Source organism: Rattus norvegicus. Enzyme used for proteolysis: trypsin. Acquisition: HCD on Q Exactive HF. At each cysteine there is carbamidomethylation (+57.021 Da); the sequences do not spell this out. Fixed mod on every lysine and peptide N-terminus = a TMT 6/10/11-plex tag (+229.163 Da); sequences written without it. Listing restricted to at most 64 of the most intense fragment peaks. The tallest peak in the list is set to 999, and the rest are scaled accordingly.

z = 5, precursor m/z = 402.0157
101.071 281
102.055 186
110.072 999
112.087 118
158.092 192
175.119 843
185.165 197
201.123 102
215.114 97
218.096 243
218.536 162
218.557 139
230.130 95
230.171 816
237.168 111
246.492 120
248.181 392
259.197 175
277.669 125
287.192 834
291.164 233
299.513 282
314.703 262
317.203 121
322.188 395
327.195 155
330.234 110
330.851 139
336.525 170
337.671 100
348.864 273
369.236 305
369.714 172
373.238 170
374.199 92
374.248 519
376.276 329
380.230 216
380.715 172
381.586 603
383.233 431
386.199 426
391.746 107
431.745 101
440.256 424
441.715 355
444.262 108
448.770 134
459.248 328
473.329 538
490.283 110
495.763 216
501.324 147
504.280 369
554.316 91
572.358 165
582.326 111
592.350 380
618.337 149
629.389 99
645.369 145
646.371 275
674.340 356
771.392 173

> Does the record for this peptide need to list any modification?
None to report.

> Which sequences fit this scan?
RIEHNQVEPSQHFR
ID confidence: secure
Could also be: n/a

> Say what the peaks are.
101.071 [immonium Q]; 102.055 [immonium E]; 110.072 [immonium H]; 112.087 [immonium R-NH3]; 158.092 [y1-NH3+]; 175.119 [y1+]; 230.130 [y3++]; 230.171 [whole tag]; 314.703 [b3++]; 322.188 [y2+]; 336.525 [b6+++]; 337.671 [y5++]; 383.233 [b4++]; 386.199 [y6++]; 431.745 [b5-NH3++]; 440.256 [b5++]; 441.715 [y7-H2O++]; 459.248 [y3+]; 495.763 [b6-NH3++]; 504.280 [b6++]; 618.337 [b8++]; 674.340 [y5+]; 771.392 [y6+]

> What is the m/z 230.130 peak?
Identity of m/z 230.130: y3++ - the last 3 residues (HFR), charge 2+.

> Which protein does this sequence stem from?
Solute carrier family 25 member 3 (Tmpo, A0A8I6ADD0), residues 215 to 228.

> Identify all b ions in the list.
b3, b4, b5, b6 and b8.